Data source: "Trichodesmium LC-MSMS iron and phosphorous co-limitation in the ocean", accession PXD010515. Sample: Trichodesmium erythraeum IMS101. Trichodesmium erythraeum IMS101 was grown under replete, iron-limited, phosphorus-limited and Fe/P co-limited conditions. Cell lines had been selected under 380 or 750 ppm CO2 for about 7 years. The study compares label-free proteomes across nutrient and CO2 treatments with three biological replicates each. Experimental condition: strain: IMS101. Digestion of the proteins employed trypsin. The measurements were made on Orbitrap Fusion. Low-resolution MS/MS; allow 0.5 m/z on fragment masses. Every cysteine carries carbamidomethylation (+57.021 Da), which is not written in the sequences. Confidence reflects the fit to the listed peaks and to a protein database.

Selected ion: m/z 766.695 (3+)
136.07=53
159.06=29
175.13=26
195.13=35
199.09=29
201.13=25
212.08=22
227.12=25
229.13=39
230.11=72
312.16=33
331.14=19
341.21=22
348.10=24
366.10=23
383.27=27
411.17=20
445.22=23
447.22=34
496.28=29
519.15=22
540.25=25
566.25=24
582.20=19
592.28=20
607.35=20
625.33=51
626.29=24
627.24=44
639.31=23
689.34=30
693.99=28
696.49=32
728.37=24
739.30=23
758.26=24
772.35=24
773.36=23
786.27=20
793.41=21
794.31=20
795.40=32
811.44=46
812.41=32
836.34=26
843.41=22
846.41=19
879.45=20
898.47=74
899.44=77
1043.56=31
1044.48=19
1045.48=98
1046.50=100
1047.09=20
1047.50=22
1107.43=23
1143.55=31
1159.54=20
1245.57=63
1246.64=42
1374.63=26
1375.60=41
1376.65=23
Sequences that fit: {"TQTDYSDIESIFSWEIAHR": "firm"}
Formula: C102H148N26O35; Matched intensity: 41%; Protein match: Integral membrane protein (Tery_1433, Q115U5); Order not fixed by the main ion series: T1-Q2, D4-I8, S10-I11
Peak assignments:
175.13,y1
312.16,y2
383.27,y3
496.28,y4
625.33,y5
811.44,y6
898.47,y7
1045.48,y8
1245.57,y10
1374.63,y11
230.11,b2
331.14,b3
627.24,b11^2+
366.10,y3-NH3
607.35,y5-H2O
212.08,b2-H2O
592.28,b5-NH3
136.07,Y immonium
159.06,W immonium
626.29,y5 iso1
1246.64,y10 iso1